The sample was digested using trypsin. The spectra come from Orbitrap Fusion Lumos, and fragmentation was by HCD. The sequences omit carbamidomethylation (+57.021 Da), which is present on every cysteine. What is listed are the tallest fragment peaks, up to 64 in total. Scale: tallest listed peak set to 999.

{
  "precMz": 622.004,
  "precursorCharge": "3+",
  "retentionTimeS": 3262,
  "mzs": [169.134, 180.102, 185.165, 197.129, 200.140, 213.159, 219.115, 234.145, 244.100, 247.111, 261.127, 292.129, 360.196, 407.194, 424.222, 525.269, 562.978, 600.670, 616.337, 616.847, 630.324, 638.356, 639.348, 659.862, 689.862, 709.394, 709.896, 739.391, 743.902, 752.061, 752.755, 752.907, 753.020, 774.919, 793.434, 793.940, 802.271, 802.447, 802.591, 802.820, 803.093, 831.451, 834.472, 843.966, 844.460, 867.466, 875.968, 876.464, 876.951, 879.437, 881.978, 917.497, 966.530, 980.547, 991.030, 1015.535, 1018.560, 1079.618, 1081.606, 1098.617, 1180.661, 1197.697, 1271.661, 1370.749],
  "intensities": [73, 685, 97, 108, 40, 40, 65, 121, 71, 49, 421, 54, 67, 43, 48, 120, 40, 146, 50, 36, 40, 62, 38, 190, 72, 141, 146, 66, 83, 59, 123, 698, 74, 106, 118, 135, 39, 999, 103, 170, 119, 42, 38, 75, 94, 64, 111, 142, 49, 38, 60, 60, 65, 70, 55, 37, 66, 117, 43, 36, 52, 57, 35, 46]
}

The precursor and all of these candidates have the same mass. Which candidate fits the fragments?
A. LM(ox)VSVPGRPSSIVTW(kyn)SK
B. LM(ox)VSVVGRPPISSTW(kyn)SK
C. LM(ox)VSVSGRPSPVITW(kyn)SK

C
Series b and y, matched ions: 10 for A, 10 for B and 14 for C.

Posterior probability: 0.90
Interpreted peaks:
234.145,y2
424.222,y3
525.269,y4
638.356,y5
834.472,y7
1018.560,y9
616.337,y11^2+
659.862,y12^2+
709.394,y13^2+
752.907,y14^2+
802.447,y15^2+
875.968,y16^2+
261.127,b2
360.196,b3
407.194,y3-NH3
743.902,y14-H2O^2+
793.434,y15-H2O^2+
793.940,y15-NH3^2+
843.966,y16-CH4SO^2+
197.129,b2-CH4SO
600.670,precursor-CH4SO^3+
185.165,VI-CO internal
213.159,VI internal
219.115,M(ox)V-CO internal
247.111,M(ox)V internal
292.129,TW(kyn) internal
709.896,y13^2+ 13C
844.460,y16-CH4SO^2+ 13C
876.464,y16^2+ 13C